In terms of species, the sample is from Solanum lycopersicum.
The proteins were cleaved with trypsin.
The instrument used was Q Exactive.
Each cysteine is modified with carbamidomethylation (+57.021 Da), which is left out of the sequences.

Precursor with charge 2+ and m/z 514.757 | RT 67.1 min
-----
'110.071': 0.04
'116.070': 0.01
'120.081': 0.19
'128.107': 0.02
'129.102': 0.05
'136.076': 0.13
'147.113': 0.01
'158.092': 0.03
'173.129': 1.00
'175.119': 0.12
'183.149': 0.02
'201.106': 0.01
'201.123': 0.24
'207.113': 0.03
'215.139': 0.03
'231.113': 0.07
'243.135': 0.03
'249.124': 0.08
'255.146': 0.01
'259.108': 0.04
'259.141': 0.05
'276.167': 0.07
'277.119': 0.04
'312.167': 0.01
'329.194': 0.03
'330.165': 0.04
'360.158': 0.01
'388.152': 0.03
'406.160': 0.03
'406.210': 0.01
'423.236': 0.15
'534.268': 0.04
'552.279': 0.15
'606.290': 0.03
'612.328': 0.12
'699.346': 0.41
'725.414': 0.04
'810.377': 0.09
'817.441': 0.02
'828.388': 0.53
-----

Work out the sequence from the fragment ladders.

The uncharged mass of the precursor at m/z 514.757 (2+) is 1027.499 Da.

The y series goes from the C-terminus, and its starting value is water plus a proton (19.018):
y1 175.119: +156.101 = R
y2 276.167: +101.048 = T
y3 423.236: +147.069 = F
y4 552.279: +129.043 = E
y5 699.346: +147.067 = F
y6 828.388: +129.042 = E
Whole peptide (MH+) minus the last y ion: 200.12 = maybe L/I + S, or T + V; order not shown

From a start of one proton (1.007), the b ions read from the N-terminal end:
b2 201.123: +200.116 = maybe L/I + S, or T + V; order not shown
b3 330.165: +129.042 = E

So far the sequence reads [gap 200.116]EFEFTR, with masses in place of the unread parts.

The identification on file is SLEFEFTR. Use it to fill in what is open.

- SL: calculated 200.116, observed 200.116
The peptide's calculated mass is 1027.497 Da.

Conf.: confident, 99%
Peak identities:
imm(F): 120.081
y1-NH3: 158.092
a2: 173.129
y1: 175.119
b2: 201.123
internal-LE-CO: 215.139
internal-FT-H2O: 231.113
internal-LE: 243.135
internal-FT: 249.124
internal-EF-H2O: 259.108
y2-NH3: 259.141
y2: 276.167
internal-EF: 277.119
b3: 330.165
internal-EFE-H2O: 388.152
internal-EFE: 406.160
y3-NH3: 406.210
y3: 423.236
y4-H2O: 534.268
y4: 552.279
y5: 699.346
y6-H2O: 810.377
y6: 828.388